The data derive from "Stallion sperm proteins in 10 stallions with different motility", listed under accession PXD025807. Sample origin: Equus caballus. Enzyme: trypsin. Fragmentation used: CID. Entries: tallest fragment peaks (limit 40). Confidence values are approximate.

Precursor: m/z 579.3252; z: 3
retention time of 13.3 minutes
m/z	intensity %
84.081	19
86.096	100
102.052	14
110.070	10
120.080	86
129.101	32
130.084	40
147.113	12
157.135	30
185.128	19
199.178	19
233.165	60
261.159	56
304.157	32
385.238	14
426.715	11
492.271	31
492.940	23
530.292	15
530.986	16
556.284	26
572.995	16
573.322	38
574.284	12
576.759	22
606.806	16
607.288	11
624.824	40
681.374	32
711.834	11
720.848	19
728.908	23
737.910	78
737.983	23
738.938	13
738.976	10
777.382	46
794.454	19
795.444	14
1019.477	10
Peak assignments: none
Leading candidate: unassigned
Measured neutral mass: 1734.954 Da